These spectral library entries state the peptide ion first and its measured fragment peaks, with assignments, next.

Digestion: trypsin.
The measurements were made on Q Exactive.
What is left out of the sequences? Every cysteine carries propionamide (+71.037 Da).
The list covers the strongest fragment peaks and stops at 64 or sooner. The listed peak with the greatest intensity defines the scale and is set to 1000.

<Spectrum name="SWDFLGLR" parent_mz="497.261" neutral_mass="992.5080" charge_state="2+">
<mzs>102.0553 104.0536 110.0720 115.0506 115.0869 120.0811 129.1025 130.0654 132.0810 132.1022 136.0757 141.1022 143.1176 147.1131 157.1341 158.0947 159.0919 166.0866 169.0773 169.0977 170.0605 171.1131 175.1192 183.0924 185.1292 187.0869 197.1295 201.1041 201.1237 218.6443 228.1354 229.0965 235.1061 243.1351 246.1238 248.1606 255.1456 263.1028 271.1764 272.0881 274.1188 282.1806 285.0872 302.1130 328.1978 344.1270 345.2249 358.2089 385.2542 389.1458 410.2424 433.2101 441.2832 445.2331 458.3086 489.3087 560.3403 605.2456 605.3773 657.3928 690.3290 702.3951 703.3817 720.4047</mzs>
<intensities>40 28 35 239 31 211 56 137 328 24 62 43 43 41 31 61 146 25 24 70 74 44 245 31 33 385 28 32 33 52 23 44 48 24 727 28 38 67 37 42 243 50 46 46 97 100 182 22 24 118 30 47 43 28 191 38 43 47 432 150 50 30 38 1000</intensities>
<ion>"" "" "" "" "" "imm F" "" "" "" "" "" "" "int LG-CO" "" "" "y1-NH3" "imm W" "" "" "" "" "int LG" "y1" "" "" "" "" "" "" "" "" "" "int DF-CO" "" "a2" "" "" "int DF" "y2-NH3" "" "b2" "" "" "int WD" "y3-NH3" "" "y3" "" "" "b3" "" "int DFLG" "y4-NH3" "y7-NH3++" "y4" "" "" "" "y5" "" "" "y6-H2O" "y6-NH3" "y6"</ion>
</Spectrum>
ID confidence: very strong

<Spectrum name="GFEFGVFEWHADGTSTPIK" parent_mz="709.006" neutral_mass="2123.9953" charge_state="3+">
<mzs>102.0555 103.0545 110.0717 120.0811 129.1025 130.0866 136.0764 147.1129 159.0917 173.0923 175.1197 177.1024 183.1494 185.1652 201.0883 205.0974 209.1042 211.1441 231.1135 249.1234 259.1079 259.1443 260.1972 277.1184 288.1356 304.1658 316.1295 324.1468 334.1399 357.2500 387.2037 388.1897 405.2146 415.1986 433.2095 436.1871 453.1859 458.2995 513.7647 562.2637 572.2607 598.2888 600.2560 606.8047 619.2866 652.2678 662.3165 670.2759 671.3175 703.4008 728.3538 744.8603 756.3430 794.3967 818.4254 822.9064 827.3779 889.4631 896.4389 896.9417 1026.5220 1212.6023 1214.5975 1341.6454</mzs>
<intensities>100 22 92 774 126 87 29 161 86 29 21 1000 93 21 22 532 26 50 56 120 56 30 32 131 28 79 27 50 166 275 58 24 30 37 48 23 22 33 97 21 22 28 26 67 25 23 23 26 43 125 21 140 29 24 165 91 21 242 56 79 144 66 23 27</intensities>
<ion>"imm E" "" "imm H" "imm F" "y1-H2O" "y1-NH3" "" "y1" "imm W" "" "" "a2" "int PI-CO" "" "" "b2" "int HA" "int PI" "" "int FE-CO" "int FE-H2O" "" "y2" "int FE" "" "int FGV" "b3-H2O" "int WH" "b3" "y3" "" "" "" "" "int EFGV" "" "int EWH" "y4" "y10++" "int VFEW" "" "y11-NH3++" "int FEWH" "y11++" "b6-H2O" "" "y12-H2O++" "" "" "y7" "" "y13++" "" "y14++" "y8" "y15++" "" "y9" "y16++" "y16++ isotope" "y10" "y11" "" "y12"</ion>
</Spectrum>
ID confidence: very strong

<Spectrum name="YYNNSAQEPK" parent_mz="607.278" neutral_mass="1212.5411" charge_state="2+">
<mzs>101.0716 110.0716 119.0496 129.1026 130.0869 136.0759 147.1129 167.0556 175.1193 184.0720 200.1036 218.1499 225.0432 226.1197 226.1552 229.0933 233.0922 239.0950 244.1659 254.1167 258.1088 261.0868 278.1141 295.1510 299.0601 299.1393 316.1251 327.1339 329.1442 355.1983 369.1509 370.1378 373.2093 387.1614 392.1534 416.1743 441.1786 472.2659 483.2570 484.2429 501.2684 508.7195 515.2188 530.2172 572.3071 589.2552 590.2554 609.2226 626.2538 627.2327 644.2629 659.3368 756.3599 766.3359 773.3821 853.3762 870.3972 887.4233 889.4138 898.3889 943.5137 1033.4604 1050.4869 1061.4580</mzs>
<intensities>16 50 41 56 21 1000 54 12 61 13 21 13 21 11 32 37 11 34 217 16 28 13 32 22 12 457 15 70 12 96 18 11 33 14 11 13 16 20 14 23 41 12 16 13 63 14 15 13 13 25 35 92 20 12 94 20 78 266 16 16 15 34 63 12</intensities>
<ion>"imm Q" "" "" "y1-H2O" "y1-NH3" "imm Y" "y1" "" "" "" "int AQ" "" "" "" "y2-H2O" "int NN" "" "" "y2" "" "int QE" "" "int YN" "" "" "a2" "int NNS" "b2" "int AQE" "y3-H2O" "" "" "y3" "int NNSA" "" "" "b3" "" "y4-H2O" "y4-NH3" "y4" "" "" "" "y5" "" "" "" "" "" "" "y6" "y7-NH3" "" "y7" "" "y8-NH3" "y8" "" "" "" "y9-NH3" "y9" ""</ion>
</Spectrum>
ID confidence: very strong

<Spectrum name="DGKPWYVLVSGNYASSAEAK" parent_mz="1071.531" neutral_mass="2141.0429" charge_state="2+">
<mzs>110.0717 120.0813 129.1025 136.0759 147.1131 159.0922 175.1190 185.0925 186.1236 213.0875 218.1510 219.5887 249.1600 256.1449 277.1547 280.1401 283.1409 284.1394 351.1764 398.2049 399.1900 418.2367 447.2027 509.2623 518.2770 537.2575 546.2722 584.2869 592.2925 622.3288 659.3576 660.3505 663.3263 693.3757 723.3300 747.3425 758.4247 764.4060 777.8860 826.3969 846.4187 851.3998 883.9211 884.4346 892.4694 922.4409 933.4547 940.4528 959.4903 997.4620 1055.5334 1058.5928 1084.4895 1156.5841 1183.5646 1227.6162 1296.6459 1356.6613 1395.7163 1554.7611 1558.7644 1766.8331 1841.9153 1842.8945</mzs>
<intensities>268 152 1000 368 145 100 303 96 175 218 149 113 489 139 744 176 266 461 351 111 117 165 482 152 105 314 374 118 232 132 256 94 137 155 185 165 101 211 294 151 211 122 193 125 233 149 111 94 126 233 275 134 650 260 437 262 508 142 313 344 215 273 159 134</intensities>
<ion>"" "" "y1-H2O" "imm Y" "y1" "imm W" "" "" "" "" "y2" "" "" "" "" "" "b3-H2O" "" "" "b4" "" "y4" "int PWY" "" "" "" "int PWYV" "b5" "y6" "" "int PWYVL" "" "y7" "" "" "b6" "int PWYVLV" "" "" "y8" "b7" "" "" "" "" "y9-H2O" "" "" "b8" "y10" "" "" "y11" "" "y12" "" "y13" "" "y14" "" "y15" "" "y17" ""</ion>
</Spectrum>
ID confidence: very strong